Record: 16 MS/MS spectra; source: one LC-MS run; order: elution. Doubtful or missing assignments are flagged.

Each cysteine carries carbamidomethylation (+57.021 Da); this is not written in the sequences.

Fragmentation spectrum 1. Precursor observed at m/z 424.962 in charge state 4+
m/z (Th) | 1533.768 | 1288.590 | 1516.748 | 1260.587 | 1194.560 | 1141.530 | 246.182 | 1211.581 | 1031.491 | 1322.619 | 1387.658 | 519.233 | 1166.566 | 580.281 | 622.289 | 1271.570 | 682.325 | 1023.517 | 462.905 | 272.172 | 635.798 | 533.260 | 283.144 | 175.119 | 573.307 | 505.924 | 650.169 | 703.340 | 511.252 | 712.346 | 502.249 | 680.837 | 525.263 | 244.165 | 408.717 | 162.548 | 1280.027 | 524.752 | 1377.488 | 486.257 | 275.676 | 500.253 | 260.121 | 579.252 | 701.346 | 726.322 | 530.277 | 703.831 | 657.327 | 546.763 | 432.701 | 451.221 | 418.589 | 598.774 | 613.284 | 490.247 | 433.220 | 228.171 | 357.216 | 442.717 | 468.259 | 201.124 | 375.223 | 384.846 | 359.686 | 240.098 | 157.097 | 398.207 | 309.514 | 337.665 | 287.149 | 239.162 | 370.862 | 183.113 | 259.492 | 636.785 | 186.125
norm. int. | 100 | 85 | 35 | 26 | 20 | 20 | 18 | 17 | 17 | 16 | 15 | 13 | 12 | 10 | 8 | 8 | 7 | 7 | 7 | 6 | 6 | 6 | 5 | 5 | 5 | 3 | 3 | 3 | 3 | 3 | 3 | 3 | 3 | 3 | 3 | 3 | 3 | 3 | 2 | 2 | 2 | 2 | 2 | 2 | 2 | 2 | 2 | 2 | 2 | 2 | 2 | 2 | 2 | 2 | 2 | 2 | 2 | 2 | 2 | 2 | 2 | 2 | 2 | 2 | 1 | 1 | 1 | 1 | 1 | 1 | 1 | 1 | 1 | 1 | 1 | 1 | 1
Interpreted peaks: 246.18 is y2 +VK, 375.22 is y3 +E, 462.91 is y11 3+, 1533.77 is y12 +F, 533.26 is b8 2+, 1194.56 is b9 +E, 1322.62 is b10 +Q, 228.17 is y2-H2O, 357.22 is y3-H2O, 486.26 is y4-NH3, 701.35 is y6-H2O, 1516.75 is y12-NH3, 579.25 is b4-NH3, 432.70 is b6-NH3 2+, 524.75 is b8-NH3 2+, 283.14 is a2, 1166.57 is a9, 433.22 is int. FRE
Peptide: YFREERPSEQEVK
Confidence: high
PTMs: none
Chemical formula: C74H113N21O25
Calculated mass: 1695.8216 Da
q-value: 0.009

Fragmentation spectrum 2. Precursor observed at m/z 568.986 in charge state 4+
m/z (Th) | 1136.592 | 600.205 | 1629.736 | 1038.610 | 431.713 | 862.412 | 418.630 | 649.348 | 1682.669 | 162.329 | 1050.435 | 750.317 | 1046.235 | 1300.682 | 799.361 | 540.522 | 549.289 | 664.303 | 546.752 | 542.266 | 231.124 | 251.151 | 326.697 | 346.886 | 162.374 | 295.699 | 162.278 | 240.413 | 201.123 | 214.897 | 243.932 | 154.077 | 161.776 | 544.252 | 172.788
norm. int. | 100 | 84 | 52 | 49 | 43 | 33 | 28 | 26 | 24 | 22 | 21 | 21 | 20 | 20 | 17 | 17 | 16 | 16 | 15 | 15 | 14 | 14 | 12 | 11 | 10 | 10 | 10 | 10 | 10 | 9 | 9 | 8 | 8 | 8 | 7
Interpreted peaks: no assignments
Peptide: no confident match

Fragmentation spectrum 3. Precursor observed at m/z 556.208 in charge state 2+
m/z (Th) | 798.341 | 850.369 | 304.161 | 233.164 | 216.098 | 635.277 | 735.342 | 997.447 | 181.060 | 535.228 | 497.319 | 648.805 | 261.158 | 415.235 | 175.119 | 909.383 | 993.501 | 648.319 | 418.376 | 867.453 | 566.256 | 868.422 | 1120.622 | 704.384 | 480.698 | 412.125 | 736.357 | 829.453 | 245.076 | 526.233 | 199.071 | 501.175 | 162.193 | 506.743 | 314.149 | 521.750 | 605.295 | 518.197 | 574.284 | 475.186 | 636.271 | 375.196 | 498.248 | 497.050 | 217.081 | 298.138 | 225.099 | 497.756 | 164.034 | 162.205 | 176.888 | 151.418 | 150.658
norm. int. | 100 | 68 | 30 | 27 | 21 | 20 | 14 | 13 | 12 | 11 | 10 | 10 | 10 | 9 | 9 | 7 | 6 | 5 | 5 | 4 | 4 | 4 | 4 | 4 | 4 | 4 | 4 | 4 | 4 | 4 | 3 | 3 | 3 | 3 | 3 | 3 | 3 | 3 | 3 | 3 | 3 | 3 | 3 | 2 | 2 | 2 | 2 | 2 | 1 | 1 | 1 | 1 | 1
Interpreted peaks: 175.12 is y1 +R, 304.16 is y2 +E, 566.26 is y4 +FD, 216.10 is b2 +SQ, 635.28 is y5-H3PO4, 798.34 is y6-H3PO4, 199.07 is b2-NH3
Peptide: SQYS(+79.97)FDER
Confidence: low
Likely co-fragmented peptide: LFDSICNNK [z=2] - 261.16 is b2, 375.20 is y3, 535.23 is y4, 735.34 is y6, 850.37 is y7, 997.45 is y8

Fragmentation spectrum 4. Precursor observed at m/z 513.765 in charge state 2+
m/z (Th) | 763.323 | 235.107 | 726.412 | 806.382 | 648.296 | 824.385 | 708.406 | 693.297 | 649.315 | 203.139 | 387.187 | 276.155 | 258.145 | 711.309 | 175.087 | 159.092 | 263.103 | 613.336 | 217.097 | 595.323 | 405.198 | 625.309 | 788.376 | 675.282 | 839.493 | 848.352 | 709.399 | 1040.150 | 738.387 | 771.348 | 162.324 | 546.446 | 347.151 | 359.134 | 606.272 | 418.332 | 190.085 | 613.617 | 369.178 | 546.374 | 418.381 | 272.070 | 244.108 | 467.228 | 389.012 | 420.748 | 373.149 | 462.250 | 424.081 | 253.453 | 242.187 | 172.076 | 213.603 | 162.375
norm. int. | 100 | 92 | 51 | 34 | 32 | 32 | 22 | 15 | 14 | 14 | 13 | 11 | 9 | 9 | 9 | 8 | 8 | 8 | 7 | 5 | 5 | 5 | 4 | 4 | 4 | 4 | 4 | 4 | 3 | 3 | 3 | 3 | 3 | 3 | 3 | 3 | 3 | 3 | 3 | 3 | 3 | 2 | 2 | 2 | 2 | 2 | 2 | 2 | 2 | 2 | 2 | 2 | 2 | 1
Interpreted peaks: 203.14 is y2 +LA, 242.19 is b2 +KL, 711.31 is b6, 824.39 is b7 +I, 606.27 is b5-H2O, 613.34 is b6-H3PO4, 693.30 is b6-H2O, 347.15 is b6-H2O 2+, 726.41 is b7-H3PO4, 806.38 is b7-H2O, 839.49 is b8-H3PO4
Peptide: KLS(+79.97)QSSILA
Confidence: moderate
Not ruled out: KLSQS(+79.97)SILA - very low

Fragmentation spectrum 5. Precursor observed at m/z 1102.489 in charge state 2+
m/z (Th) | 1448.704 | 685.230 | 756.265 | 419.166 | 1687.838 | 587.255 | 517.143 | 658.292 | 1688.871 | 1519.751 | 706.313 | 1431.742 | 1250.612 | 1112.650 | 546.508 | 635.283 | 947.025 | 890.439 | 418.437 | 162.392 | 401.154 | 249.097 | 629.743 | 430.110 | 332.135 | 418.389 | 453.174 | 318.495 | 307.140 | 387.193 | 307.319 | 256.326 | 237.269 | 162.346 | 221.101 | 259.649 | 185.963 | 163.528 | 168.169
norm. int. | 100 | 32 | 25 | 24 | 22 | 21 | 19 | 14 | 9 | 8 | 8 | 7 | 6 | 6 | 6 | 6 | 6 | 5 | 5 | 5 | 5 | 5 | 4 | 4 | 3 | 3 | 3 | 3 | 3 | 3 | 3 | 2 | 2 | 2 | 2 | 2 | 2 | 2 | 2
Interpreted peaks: 307.14 is y2 +CK, 635.28 is y5 +QEA, 706.31 is y6 +A, 890.44 is y8 +AL, 1250.61 is y12, 1448.70 is y14 +PT, 1519.75 is y15 +A, 1687.84 is y17 +PA, 249.10 is b2 +(-17.03)-QH, 517.14 is b4 +TS(+79.97), 685.23 is b6 +PA, 756.27 is b7 +A, 332.14 is b3-H2O, 419.17 is b4-H3PO4, 587.26 is b6-H3PO4, 658.29 is b7-H3PO4, 221.10 is a2
Peptide: (-17.03)-QHTS(+79.97)PAAPTTSTAALAQEACK
Confidence: low
Not ruled out: (-17.03)-QHT(+79.97)SPAAPTTSTAALAQEACK - low

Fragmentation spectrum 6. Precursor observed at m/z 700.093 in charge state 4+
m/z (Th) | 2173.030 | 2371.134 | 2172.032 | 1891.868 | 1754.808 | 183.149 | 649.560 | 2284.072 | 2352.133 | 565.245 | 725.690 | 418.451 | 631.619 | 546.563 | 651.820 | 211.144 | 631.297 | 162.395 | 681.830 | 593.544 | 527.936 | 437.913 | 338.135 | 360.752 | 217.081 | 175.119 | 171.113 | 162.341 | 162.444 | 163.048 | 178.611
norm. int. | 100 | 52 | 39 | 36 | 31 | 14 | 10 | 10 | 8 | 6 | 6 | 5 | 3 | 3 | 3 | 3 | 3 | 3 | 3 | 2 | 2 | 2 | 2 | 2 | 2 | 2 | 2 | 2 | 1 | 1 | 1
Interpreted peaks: 175.12 is y1 +R, 1754.81 is y14, 1891.87 is y15 +H, 631.30 is y15 3+, 2173.03 is y18 +PAI, 2371.13 is y20 +PT, 217.08 is b2 +SE, 183.15 is int. PL-CO, 211.14 is int. PL
Peptide: SEPLPTPAIHAEPQEEAQREPWER
Confidence: high
PTMs: none
Chemical formula: C122H185N35O41
Calculated mass: 2796.3467 Da
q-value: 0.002

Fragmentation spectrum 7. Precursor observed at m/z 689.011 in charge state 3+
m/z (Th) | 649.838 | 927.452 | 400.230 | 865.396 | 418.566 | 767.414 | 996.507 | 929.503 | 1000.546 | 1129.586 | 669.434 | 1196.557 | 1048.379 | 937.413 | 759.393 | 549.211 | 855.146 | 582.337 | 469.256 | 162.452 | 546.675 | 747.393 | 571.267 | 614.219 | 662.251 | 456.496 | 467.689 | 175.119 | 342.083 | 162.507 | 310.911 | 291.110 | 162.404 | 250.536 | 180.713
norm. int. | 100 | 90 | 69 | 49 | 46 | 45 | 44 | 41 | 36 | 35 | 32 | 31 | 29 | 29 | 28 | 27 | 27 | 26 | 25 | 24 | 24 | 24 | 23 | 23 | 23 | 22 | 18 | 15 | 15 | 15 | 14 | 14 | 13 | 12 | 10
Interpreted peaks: 175.12 is y1 +R, 400.23 is y3 +PQ, 865.40 is y7, 669.43 is b6, 929.50 is b8 +ME, 1000.55 is b9 +A, 1129.59 is b10 +E, 469.26 is y4-H3PO4, 549.21 is y4-H2O, 582.34 is y5-H3PO4, 767.41 is y7-H3PO4
Peptide: KLSLQVMEAEAGQLS(+79.97)PQR
Confidence: very high
PTMs: phosphorylation on S15
Chemical formula: C84H146N25O31PS
Calculated mass: 2064.0075 Da
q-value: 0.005

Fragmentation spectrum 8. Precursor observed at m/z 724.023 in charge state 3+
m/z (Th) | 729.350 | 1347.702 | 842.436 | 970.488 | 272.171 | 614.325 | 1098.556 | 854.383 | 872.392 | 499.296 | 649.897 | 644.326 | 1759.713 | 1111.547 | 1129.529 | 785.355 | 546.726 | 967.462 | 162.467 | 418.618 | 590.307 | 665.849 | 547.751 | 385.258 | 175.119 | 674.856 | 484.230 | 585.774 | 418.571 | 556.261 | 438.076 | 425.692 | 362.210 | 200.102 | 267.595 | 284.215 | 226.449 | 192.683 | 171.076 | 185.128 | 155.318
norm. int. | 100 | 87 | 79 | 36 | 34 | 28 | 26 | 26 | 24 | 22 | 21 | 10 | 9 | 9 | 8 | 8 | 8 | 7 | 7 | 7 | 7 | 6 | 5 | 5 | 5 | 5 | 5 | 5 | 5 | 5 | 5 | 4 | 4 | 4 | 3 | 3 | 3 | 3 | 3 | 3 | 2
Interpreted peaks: no assignments
Peptide: no confident match

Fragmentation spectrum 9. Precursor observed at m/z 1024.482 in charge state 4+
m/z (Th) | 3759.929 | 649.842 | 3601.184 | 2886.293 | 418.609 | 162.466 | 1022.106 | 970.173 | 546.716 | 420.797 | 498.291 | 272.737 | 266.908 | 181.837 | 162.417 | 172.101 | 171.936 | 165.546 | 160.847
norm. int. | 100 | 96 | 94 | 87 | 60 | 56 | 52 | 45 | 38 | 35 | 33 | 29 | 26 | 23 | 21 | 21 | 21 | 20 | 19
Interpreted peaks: no assignments
Peptide: no reliable match

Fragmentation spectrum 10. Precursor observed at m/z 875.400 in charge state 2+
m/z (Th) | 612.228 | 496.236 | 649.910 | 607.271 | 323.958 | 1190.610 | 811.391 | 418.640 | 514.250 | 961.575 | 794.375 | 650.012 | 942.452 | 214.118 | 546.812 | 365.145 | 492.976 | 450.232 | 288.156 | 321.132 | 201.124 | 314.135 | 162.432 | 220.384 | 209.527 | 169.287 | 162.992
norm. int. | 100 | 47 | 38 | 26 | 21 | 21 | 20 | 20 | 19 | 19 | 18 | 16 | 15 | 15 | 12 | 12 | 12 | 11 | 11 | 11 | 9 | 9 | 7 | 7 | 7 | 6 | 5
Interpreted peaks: 612.23 is y5, 214.12 is b2 +NV, 811.39 is b8, 201.12 is y2-H3PO4, 288.16 is y3-H3PO4, 514.25 is y5-H3PO4, 794.38 is b8-NH3, 314.14 is int. PES
Peptide: NVTEPNGVVVEPESS(+79.97)L
Confidence: low
Not ruled out: NVTEPNGVVVEPES(+79.97)SL - very low

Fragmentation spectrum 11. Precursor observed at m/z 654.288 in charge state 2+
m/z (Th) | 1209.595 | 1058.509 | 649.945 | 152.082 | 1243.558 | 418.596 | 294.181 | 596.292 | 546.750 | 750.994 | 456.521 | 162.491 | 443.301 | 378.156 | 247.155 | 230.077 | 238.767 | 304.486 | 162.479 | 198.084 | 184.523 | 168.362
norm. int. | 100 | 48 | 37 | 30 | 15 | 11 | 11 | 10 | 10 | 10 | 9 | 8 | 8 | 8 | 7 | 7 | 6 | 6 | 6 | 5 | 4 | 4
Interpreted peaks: no assignments
Peptide: none found

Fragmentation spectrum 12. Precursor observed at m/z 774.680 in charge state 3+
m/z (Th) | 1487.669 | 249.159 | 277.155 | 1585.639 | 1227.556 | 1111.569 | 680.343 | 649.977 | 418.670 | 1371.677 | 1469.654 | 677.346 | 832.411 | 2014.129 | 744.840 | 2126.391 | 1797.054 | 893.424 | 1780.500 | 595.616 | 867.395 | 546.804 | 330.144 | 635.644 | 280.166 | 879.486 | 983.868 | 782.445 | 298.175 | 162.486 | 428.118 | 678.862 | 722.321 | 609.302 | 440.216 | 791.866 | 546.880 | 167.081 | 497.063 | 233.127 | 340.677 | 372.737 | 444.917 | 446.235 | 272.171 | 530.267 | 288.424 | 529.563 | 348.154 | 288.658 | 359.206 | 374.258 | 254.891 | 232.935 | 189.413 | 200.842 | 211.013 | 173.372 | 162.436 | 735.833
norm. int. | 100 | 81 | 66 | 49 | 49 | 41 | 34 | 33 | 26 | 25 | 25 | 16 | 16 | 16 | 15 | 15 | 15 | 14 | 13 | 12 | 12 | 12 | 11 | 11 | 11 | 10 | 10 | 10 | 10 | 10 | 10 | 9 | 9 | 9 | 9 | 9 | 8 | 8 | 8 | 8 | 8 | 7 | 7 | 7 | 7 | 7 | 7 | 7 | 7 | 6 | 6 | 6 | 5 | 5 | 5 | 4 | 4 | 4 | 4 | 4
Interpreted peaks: 272.17 is y2 +PR, 359.21 is y3 +S, 446.24 is y4 +S, 680.34 is y6 +PH, 340.68 is y6 2+, 1585.64 is y13, 277.16 is b2 +YI, 440.22 is b3 +Y, 1227.56 is y11-H3PO4, 1487.67 is y13-H3PO4, 249.16 is a2, 280.17 is int. PSL-H2O, 298.18 is int. PSL, 330.14 is int. YPS-H2O, 348.15 is int. YPS, 428.12 is int. PYS(+79.97)
Peptide: YIYPSLPYS(+79.97)PITS(+79.97)PHSSPR
Confidence: low
Not ruled out: YIYPSLPYSPIT(+79.97)S(+79.97)PHSSPR - very low; YIYPSLPYS(+79.97)PIT(+79.97)SPHSSPR - very low

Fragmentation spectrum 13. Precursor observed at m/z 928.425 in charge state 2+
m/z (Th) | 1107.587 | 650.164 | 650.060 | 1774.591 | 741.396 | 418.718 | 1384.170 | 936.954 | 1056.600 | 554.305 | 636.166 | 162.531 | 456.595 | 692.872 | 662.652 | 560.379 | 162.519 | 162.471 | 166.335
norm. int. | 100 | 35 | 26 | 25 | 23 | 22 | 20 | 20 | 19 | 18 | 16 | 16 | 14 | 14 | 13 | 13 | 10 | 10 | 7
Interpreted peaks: 741.40 is y6, 1107.59 is y10, 554.31 is y10 2+, 636.17 is b5
Peptide: (-17.03)-QPS(+79.97)MEIPPTAPPQPFR
Confidence: low

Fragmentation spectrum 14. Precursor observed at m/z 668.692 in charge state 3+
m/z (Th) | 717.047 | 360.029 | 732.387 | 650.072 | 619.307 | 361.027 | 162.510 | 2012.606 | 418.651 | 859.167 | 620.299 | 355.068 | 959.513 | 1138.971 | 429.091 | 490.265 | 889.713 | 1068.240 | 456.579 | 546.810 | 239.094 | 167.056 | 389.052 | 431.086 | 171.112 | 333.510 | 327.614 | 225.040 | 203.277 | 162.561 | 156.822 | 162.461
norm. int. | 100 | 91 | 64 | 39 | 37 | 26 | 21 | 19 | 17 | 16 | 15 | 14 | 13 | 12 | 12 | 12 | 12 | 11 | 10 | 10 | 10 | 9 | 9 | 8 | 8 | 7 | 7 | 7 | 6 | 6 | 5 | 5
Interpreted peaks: 490.27 is y4, 619.31 is y5 +E, 732.39 is y6 +I, 959.51 is y8 +NI, 171.11 is b2 +AV
Peptide: AVEYLLELNNIIESQQK
Confidence: high
PTMs: none
Chemical formula: C89H146N22O30
Calculated mass: 2003.0575 Da
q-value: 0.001

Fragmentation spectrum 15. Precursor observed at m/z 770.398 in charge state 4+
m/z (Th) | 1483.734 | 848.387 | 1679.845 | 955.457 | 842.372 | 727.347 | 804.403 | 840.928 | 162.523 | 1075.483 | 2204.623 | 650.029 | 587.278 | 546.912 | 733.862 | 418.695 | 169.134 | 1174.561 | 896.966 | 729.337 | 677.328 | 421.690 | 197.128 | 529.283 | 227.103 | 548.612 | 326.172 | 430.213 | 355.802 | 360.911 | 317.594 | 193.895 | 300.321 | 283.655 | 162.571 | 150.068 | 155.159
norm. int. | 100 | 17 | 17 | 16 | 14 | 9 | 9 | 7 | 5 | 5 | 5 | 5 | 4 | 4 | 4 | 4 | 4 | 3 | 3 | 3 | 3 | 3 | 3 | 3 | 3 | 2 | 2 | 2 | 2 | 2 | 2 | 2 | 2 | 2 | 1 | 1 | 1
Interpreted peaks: no assignments
Peptide: no reliable match

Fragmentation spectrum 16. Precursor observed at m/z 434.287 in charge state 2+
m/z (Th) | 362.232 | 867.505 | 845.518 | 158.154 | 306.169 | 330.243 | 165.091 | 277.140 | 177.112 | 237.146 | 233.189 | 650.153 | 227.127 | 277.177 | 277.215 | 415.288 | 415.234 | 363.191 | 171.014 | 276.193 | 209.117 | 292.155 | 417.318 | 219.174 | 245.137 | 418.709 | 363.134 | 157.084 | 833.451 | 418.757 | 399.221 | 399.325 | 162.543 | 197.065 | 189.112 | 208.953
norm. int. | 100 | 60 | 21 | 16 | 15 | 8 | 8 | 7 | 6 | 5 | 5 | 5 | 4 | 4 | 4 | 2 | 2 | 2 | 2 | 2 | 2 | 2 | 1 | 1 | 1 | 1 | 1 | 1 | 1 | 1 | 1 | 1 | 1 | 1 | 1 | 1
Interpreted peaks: no assignments
Peptide: KLPALPTK
Confidence: low

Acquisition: The biological source of the sample is Carassius carassius. The sample: material: brain; extract: phosphopeptides (TiO2 enrichment). Proteolytic enzyme: trypsin. Instrument = Q Exactive.